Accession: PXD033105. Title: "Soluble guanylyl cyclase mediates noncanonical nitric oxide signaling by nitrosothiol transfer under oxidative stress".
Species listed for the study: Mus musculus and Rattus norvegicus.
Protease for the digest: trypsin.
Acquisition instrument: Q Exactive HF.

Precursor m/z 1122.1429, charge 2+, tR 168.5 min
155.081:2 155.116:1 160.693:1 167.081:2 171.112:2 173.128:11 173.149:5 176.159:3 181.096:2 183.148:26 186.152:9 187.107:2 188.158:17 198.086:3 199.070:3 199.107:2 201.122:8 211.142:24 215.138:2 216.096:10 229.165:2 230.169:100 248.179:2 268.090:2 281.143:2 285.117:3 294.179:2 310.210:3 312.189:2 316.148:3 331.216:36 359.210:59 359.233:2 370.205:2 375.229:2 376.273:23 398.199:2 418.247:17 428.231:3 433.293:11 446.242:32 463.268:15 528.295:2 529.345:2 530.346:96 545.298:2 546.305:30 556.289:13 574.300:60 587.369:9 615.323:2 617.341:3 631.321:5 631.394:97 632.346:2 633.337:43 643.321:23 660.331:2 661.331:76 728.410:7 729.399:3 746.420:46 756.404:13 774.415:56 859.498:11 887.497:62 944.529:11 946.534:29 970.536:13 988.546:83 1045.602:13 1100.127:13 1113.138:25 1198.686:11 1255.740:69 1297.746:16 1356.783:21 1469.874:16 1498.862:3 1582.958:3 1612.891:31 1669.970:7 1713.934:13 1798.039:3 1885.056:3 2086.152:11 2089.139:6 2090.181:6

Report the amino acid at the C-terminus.
Lysine (K)

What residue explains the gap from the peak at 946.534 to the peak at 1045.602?
The two peaks differ by 99.068; this matches valine (V), residue mass 99.068.

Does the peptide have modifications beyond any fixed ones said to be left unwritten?
Yes. Present: a TMT 6/10/11-plex tag on the N-terminus and a TMT 6/10/11-plex tag on K17.

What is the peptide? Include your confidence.
[TMT6plex]-ESQSILTPLVSLDTPGK[TMT6plex] (very high)

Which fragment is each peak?
155.081 is int. PG, 171.112 is int. TP-CO, 173.128 is int. SI-CO, 181.096 is int. TP-H2O, 183.148 is int. PL-CO, 187.107 is int. VS, 198.086 is int. SQ-H2O, 199.107 is int. TP, 201.122 is int. SI, 211.142 is int. PL, 215.138 is int. LT, 216.096 is int. SQ, 230.169 is cleaved tag, 294.179 is int. LTP-H2O, 310.210 is int. PLV, 312.189 is int. LTP, 316.148 is int. SLD, 331.216 is a1, 359.210 is b1, 376.273 is y1, 418.247 is a2, 428.231 is b2-H2O, 433.293 is y2, 446.242 is b2, 530.346 is y3, 546.305 is a3, 556.289 is b3-H2O, 574.300 is b3, 631.394 is y4, 633.337 is a4, 643.321 is b4-H2O, 661.331 is b4, 728.410 is y5-H2O, 729.399 is y5-NH3, 746.420 is y5, 756.404 is b5-H2O, 774.415 is b5, 859.498 is y6, 887.497 is b6, 946.534 is y7, 970.536 is b7-H2O, 988.546 is b7, 1045.602 is y8, 1113.138 is prec-H2O 2+, 1198.686 is b9, 1255.740 is y10, 1297.746 is b10, 1356.783 is y11, 1469.874 is y12, 1582.958 is y13, 1612.891 is b13, 1669.970 is y14, 1713.934 is b14, 1798.039 is y15, 1885.056 is y16

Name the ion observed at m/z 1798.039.
At m/z 1798.039 the ion is y15, which denotes the last 15 residues (QSILTPLVSLDTPGK), charge 1+.